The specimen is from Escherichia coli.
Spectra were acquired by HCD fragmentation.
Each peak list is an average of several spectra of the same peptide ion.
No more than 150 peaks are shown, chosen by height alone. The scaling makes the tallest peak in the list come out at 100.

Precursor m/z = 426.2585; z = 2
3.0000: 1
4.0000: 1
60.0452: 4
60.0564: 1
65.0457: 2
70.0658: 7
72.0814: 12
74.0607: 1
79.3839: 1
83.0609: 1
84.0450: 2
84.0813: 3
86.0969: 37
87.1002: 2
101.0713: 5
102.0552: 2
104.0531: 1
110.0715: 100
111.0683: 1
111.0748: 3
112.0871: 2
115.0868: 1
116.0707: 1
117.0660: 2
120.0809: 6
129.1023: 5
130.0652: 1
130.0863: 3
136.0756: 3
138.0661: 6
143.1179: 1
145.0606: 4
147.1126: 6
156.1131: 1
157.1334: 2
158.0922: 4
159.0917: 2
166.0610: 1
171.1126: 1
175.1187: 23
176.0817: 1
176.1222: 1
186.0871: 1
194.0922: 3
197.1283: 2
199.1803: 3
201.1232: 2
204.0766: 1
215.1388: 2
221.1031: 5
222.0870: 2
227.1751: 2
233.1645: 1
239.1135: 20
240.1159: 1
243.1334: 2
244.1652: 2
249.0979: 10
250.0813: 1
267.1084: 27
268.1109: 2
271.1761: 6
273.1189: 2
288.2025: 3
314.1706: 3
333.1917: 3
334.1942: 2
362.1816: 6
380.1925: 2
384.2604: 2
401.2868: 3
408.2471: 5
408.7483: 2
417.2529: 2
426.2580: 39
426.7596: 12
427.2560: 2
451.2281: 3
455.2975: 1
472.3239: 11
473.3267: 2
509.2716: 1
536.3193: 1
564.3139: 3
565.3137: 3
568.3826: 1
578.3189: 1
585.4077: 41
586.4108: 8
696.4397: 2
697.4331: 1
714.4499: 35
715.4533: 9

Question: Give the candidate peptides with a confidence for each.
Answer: HELALLR (very high, 99%)

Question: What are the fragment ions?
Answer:
y1: 175.1187
y2: 288.2025
y3: 401.2868
y4: 472.3239
y5: 585.4077
y6: 714.4499
b2: 267.1084
b3: 380.1925
b4: 451.2281
b5: 564.3139
y1-NH3: 158.0922
y2-NH3: 271.1761
y3-NH3: 384.2604
y4-NH3: 455.2975
y5-NH3: 568.3826
y6-H2O: 696.4397
b2-H2O: 249.0979
b3-H2O: 362.1816
a2: 239.1135
a5: 536.3193
p-H2O(2+): 417.2529
p(2+): 426.2580
internal-LL-CO: 199.1803
internal-EL-CO: 215.1388
internal-LL: 227.1751
internal-EL: 243.1334
internal-ELA: 314.1706
internal-ELAL: 427.2560
immonium E-H2O: 84.0450
immonium L/I: 86.0969
immonium E: 102.0552
immonium H: 110.0715
immonium R-NH3: 112.0871
immonium L/I 13C: 87.1002
immonium H 13C: 111.0748
y1 13C: 176.1222
a2 13C: 240.1159
b2 13C: 268.1109
p(2+) 13C: 426.7596
y4 13C: 473.3267
y5 13C: 586.4108
y6-H2O 13C: 697.4331
y6 13C: 715.4533

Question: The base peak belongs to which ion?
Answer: The ion immonium H accounts for m/z 110.0715: the immonium ion of histidine.

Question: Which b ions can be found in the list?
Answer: b2, b3, b4 and b5.

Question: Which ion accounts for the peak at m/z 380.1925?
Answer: The peak at m/z 380.1925 is assigned to b3, which represents the first 3 residues (HEL), charge 1+.

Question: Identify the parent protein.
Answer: 5-methyltetrahydropteroyltriglutamate--homocysteine methyltransferase (metE, P25665), residues 354 to 360.